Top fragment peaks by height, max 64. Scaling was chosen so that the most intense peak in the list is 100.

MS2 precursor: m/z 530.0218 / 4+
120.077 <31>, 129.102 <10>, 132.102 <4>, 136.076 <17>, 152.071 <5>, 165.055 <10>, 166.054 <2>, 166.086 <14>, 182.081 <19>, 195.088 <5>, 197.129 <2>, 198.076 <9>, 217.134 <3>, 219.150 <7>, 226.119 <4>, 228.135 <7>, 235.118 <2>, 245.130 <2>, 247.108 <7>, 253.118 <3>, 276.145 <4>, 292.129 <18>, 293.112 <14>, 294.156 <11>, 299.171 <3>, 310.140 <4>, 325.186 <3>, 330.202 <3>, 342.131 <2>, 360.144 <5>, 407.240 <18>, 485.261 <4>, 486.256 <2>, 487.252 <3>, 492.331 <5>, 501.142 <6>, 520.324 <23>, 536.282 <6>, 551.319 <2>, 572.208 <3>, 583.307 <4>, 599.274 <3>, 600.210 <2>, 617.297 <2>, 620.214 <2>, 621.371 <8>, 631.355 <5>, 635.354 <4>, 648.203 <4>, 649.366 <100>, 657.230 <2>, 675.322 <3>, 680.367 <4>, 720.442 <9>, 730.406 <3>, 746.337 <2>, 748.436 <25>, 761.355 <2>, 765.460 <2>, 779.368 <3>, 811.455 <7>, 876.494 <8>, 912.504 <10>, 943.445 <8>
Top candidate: GPNPPYM(ox)VLLESKHFTRD - 50%; NIPPNSQQTRGSLGIDYGLS - 10%; something else - 40%
Precursor neutral mass: 2116.058 Da
Annotation (top candidate):
m/z 136.076: Imm-Y
m/z 675.322: y5

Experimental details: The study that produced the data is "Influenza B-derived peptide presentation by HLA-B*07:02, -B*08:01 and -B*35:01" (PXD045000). Sampled organism(s): Homo sapiens. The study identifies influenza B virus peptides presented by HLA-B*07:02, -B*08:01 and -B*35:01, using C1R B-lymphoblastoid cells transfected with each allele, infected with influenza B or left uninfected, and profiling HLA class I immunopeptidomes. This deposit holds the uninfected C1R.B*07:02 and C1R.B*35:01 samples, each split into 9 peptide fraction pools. Experimental condition: strain: C1R.B*35:01; material: B-lymphoblastoid cells; genotype: transfected with HLA-B*35:01; treatment: uninfected; extract: HLA class I peptides immunopurified with W6/32 antibody; fraction: pool 2. Keep in mind that nobody digested this sample with a protease before measuring it. Instrument = Q Exactive.